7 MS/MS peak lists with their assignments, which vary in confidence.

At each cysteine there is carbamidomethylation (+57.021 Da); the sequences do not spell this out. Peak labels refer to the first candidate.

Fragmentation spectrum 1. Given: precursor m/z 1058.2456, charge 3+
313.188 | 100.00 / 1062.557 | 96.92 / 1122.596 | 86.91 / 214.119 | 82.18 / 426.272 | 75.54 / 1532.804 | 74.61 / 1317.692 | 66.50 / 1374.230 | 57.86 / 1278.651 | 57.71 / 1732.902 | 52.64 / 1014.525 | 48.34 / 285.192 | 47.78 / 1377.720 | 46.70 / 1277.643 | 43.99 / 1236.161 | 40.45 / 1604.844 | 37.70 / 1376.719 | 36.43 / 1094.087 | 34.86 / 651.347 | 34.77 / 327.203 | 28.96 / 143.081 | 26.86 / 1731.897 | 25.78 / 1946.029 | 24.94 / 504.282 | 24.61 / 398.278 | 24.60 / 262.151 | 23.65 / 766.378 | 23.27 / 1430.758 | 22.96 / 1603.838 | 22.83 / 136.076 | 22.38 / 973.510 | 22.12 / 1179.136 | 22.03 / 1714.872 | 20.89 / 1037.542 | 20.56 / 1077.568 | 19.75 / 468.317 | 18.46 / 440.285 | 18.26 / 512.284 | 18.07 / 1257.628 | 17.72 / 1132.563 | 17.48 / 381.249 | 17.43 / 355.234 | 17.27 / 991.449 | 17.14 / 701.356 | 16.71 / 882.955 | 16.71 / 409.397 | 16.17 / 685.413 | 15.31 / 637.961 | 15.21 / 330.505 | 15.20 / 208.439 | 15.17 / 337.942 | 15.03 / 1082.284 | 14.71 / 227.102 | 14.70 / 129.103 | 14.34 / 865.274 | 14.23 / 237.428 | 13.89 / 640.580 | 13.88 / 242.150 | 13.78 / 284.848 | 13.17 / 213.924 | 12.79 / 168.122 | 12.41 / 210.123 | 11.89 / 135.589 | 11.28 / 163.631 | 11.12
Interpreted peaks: 262.151 [y2 +SR] | 504.282 [y4 +LE] | 651.347 [y5 +F] | 766.378 [y6 +D] | 1062.557 [y9 +PAK] | 1277.643 [y11 +SQ] | 1376.719 [y12 +V] | 1532.804 [y14 +GV] | 1603.838 [y15 +A] | 1731.897 [y16 +Q] | 1946.029 [y18 +N[Deamidated]V] | 973.510 [y18++] | 1037.542 [y19++ +Q] | 1094.087 [y20++ +L] | 1122.596 [y21++ +G] | 1179.136 [y22++ +I] | 1236.161 [y23++ +N] | 1317.692 [y24++ +Y] | 1374.230 [y25++ +I] | 1430.758 [y26++ +I] | 143.081 [b2 +AA] | 214.119 [b3 +A] | 313.188 [b4 +V] | 426.272 [b5 +I] | 1714.872 [y16-NH3] | 285.192 [a4] | 398.278 [a5] | 242.150 [internal-LQ] | 327.203 [internal-AGVV] | 355.234 [internal-AAVI] | 136.076 [immonium Y] | 1278.651 [y11 M+1] | 1377.720 [y12 M+1] | 1604.844 [y15 M+1] | 1732.902 [y16 M+1]
First choice: AAAVIIYNIGLQN[Deamidated]VQAGVVSQPAKDFLESR (prob. 0.40); else AAAVIIYNIGLQNVQ[Deamidated]AGVVSQPAKDFLESR (prob. 0.35); else AAAVIIYNIGLQNVQAGVVSQ[Deamidated]PAKDFLESR (prob. 0.10)

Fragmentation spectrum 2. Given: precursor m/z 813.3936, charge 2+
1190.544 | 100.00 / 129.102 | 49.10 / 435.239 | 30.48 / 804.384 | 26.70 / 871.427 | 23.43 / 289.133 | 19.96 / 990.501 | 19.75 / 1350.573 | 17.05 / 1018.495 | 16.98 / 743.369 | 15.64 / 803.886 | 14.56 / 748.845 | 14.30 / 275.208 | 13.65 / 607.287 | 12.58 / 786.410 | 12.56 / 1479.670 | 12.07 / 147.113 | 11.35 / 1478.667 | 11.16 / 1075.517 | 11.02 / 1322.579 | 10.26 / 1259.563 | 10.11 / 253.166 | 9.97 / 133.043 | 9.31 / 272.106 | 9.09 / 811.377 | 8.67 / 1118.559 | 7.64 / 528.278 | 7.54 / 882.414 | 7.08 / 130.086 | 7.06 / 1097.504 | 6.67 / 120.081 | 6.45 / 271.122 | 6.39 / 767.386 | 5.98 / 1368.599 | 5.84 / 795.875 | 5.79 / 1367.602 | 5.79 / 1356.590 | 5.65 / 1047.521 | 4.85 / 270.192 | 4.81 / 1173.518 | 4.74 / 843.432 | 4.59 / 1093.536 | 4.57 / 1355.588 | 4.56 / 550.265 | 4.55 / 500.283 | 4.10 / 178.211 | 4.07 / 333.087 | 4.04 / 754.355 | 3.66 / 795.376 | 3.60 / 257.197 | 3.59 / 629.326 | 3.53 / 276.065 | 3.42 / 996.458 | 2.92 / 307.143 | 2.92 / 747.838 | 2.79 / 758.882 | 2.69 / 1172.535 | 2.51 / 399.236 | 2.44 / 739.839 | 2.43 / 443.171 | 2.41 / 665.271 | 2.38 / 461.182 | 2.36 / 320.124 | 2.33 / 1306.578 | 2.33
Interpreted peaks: 147.113 [y1 +K] | 275.208 [y2 +K] | 435.239 [y3 +C] | 550.265 [y4 +D] | 607.287 [y5 +G] | 754.355 [y6 +F] | 811.377 [y7 +G] | 882.414 [y8 +A] | 996.458 [y9 +N] | 1097.504 [y10 +T] | 1355.588 [y12 +EE] | 270.192 [b2 +LR] | 399.236 [b3 +E] | 528.278 [b4 +E] | 629.326 [b5 +T] | 743.369 [b6 +N] | 871.427 [b8 +AG] | 1018.495 [b9 +F] | 1075.517 [b10 +G] | 1190.544 [b11 +D] | 1350.573 [b12 +C] | 1478.667 [b13 +K] | 739.839 [b13++] | 129.102 [y1-H2O] | 130.086 [y1-NH3] | 257.197 [y2-H2O] | 747.838 [y13-NH3++] | 253.166 [b2-NH3] | 1172.535 [b11-H2O] | 1173.518 [b11-NH3] | 500.283 [a4] | 843.432 [a8] | 990.501 [a9] | 1047.521 [a10] | 1322.579 [a12] | 803.886 [precursor-H2O++] | 804.384 [precursor-NH3++] | 276.065 [internal-DC] | 289.133 [internal-CK] | 320.124 [internal-FGD] | 333.087 [internal-GDC] | 461.182 [internal-GDCK] | 120.081 [immonium F] | 133.043 [immonium C(cam)] | 1356.590 [y12 M+1] | 1479.670 [b13 M+1]
First choice: LREETNAGFGDCKK isolated at M+1 (prob. 0.99)
Cleavages seen: 12 of 13
Order taken from the database: L1-R2

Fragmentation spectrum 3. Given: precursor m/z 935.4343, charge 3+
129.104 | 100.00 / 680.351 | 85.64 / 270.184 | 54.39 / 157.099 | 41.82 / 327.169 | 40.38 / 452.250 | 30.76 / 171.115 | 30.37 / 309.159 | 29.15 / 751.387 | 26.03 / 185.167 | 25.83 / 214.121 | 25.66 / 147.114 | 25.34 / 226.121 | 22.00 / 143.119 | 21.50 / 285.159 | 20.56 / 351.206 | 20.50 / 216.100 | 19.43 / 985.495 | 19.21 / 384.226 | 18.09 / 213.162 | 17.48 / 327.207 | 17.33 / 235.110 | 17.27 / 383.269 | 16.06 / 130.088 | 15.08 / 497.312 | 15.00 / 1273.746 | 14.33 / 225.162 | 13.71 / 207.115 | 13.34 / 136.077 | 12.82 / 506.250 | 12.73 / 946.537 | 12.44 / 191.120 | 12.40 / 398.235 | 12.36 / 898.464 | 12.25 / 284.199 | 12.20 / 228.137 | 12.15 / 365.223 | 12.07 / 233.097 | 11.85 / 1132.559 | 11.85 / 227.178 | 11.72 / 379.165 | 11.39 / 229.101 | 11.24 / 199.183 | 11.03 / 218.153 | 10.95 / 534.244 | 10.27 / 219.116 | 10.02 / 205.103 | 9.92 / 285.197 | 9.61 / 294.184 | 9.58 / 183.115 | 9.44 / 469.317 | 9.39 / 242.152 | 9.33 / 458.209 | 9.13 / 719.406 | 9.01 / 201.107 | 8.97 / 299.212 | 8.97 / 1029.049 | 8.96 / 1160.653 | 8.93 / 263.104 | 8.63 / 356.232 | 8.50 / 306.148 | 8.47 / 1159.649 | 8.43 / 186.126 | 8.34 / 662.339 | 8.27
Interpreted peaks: no ion series assigned
First choice: no confident match

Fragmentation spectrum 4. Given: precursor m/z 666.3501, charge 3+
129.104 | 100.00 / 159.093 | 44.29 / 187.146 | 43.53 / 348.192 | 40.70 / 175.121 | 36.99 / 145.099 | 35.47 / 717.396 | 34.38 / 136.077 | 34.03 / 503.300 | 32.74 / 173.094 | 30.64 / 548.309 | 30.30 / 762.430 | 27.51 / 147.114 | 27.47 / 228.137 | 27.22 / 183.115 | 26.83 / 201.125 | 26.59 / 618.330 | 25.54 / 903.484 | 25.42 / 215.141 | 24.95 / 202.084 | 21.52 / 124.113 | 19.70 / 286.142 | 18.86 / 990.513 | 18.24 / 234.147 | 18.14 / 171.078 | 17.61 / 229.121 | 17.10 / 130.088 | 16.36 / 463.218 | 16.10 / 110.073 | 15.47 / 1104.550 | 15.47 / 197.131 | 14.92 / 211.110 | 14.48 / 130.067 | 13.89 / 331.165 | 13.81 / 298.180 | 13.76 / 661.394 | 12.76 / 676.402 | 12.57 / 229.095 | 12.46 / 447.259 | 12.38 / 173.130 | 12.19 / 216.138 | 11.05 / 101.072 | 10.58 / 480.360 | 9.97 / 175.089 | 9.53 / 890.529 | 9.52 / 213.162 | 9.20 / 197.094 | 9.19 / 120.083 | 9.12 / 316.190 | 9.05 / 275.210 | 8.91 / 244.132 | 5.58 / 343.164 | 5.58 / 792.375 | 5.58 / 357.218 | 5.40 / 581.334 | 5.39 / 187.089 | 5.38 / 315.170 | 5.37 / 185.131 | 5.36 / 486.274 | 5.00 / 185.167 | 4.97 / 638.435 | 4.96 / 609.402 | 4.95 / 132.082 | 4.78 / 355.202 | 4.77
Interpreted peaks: no ion series assigned
First choice: unassigned

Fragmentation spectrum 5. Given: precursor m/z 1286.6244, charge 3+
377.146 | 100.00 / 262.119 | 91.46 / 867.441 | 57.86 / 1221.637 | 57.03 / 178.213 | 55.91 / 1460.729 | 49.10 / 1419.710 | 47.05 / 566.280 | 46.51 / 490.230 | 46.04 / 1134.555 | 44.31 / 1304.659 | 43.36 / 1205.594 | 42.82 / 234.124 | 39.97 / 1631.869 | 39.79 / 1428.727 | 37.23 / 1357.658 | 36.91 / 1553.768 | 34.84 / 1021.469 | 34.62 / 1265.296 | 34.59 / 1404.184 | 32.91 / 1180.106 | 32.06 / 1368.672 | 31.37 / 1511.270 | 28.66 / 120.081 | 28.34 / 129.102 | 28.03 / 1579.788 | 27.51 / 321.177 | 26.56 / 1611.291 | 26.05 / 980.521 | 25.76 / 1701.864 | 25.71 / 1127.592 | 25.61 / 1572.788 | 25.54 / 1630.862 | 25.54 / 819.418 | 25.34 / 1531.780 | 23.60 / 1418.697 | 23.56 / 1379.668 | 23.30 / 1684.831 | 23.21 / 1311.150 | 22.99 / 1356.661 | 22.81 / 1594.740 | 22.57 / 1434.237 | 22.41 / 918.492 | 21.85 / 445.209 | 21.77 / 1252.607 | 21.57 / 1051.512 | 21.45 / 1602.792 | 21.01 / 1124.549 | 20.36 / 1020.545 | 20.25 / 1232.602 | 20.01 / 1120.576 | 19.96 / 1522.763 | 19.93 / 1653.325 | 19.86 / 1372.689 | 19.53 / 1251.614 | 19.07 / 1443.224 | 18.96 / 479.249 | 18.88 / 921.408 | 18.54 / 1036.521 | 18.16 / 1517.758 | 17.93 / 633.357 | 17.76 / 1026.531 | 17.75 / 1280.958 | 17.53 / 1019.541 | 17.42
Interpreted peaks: 321.177 [y3 +SSK] | 479.249 [y5 +SA] | 566.280 [y6 +S] | 867.441 [y9 +STL] | 980.521 [y10 +I] | 1127.592 [y11 +F] | 1357.658 [y13 +N[Deamidated]D] | 1572.788 [y15 +SK] | 1311.150 [y24++] | 1368.672 [y25++ +D] | 1404.184 [y26++ +A] | 1460.729 [y27++ +I] | 1553.768 [y29++ +SV] | 1611.291 [y30++ +D] | 1684.831 [y31++ +F] | 262.119 [b2 +NF] | 377.146 [b3 +D] | 490.230 [b4 +L] | 1051.512 [b9] | 129.102 [y1-H2O] | 1428.727 [y27-CH4SO++] | 1602.792 [y30-NH3++] | 921.408 [b8-NH3] | 1134.555 [b20-H2O++] | 234.124 [a2] | 1265.296 [precursor-CH4SO+++] | 1280.958 [precursor-NH3+++] | 120.081 [immonium F]
First choice: NFDLFDSVIADKVNVM[Oxidation]GQFESKN[Deamidated]DFISTLSSASSK (prob. 0.75); else NFDLFDSVIADKVN[Deamidated]VM[Oxidation]GQFESKNDFISTLSSASSK (prob. 0.20)

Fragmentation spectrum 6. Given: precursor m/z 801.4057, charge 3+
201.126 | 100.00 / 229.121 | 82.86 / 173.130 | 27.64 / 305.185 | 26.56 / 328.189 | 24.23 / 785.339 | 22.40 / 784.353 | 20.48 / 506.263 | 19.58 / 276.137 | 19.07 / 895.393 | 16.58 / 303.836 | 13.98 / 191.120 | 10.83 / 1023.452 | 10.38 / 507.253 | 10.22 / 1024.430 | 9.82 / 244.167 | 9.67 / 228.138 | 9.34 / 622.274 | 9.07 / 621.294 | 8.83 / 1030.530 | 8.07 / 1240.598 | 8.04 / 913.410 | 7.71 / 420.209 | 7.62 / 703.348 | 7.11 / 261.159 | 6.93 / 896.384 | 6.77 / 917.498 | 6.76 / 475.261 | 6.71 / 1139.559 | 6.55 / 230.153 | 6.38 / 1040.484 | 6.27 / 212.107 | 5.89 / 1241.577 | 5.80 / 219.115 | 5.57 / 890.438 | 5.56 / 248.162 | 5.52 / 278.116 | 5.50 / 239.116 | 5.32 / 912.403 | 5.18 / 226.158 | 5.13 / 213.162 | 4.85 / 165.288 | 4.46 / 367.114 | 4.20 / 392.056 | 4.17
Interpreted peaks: 248.162 [y2 +TK] | 305.185 [y3 +G] | 420.209 [y4 +N[Deamidated]] | 507.253 [y5 +S] | 622.274 [y6 +D] | 785.339 [y7 +Y] | 913.410 [y8 +Q] | 1241.577 [y11 +TVQ] | 621.294 [y11++] | 229.121 [b2 +DL] | 328.189 [b3 +V] | 475.261 [b4 +F] | 230.153 [y2-H2O] | 895.393 [y8-H2O] | 1023.452 [y9-H2O] | 1024.430 [y9-NH3] | 1030.530 [b9-H2O] | 201.126 [a2] | 213.162 [internal-LV] | 228.138 [internal-VQ] | 506.263 [internal-FTKE] | 896.384 [y8-H2O M+1]
First choice: DLVFTKENTITVQQYDSN[Deamidated]GTK (prob. 0.70); else DLVFTKENTITVQQYDSNGTK isolated at M+1 (prob. 0.25)

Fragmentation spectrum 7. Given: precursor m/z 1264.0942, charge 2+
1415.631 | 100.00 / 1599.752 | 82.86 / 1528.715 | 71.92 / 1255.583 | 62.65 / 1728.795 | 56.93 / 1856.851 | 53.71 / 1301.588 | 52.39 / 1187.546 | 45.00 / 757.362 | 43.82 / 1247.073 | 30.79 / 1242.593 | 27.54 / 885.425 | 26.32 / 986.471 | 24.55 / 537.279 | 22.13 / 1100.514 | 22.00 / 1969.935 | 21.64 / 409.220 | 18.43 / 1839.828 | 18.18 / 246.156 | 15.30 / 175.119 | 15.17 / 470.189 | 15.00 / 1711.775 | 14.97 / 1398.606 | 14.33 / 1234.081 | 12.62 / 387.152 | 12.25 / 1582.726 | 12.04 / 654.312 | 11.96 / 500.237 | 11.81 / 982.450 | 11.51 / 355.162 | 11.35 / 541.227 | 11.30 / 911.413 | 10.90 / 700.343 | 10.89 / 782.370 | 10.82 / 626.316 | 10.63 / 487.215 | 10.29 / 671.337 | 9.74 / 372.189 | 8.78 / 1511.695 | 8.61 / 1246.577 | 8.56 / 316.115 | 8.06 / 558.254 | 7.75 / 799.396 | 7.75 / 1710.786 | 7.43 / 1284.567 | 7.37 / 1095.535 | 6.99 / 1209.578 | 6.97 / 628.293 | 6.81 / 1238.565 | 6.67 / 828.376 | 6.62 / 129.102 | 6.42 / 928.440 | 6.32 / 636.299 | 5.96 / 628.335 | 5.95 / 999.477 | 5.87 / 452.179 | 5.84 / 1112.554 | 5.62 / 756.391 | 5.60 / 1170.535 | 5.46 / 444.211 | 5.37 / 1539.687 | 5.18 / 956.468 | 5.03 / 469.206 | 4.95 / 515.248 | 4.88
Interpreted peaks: no ion series assigned
First choice: no reliable match

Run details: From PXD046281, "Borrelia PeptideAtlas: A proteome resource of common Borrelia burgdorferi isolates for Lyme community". The sample is from Borreliella burgdorferi.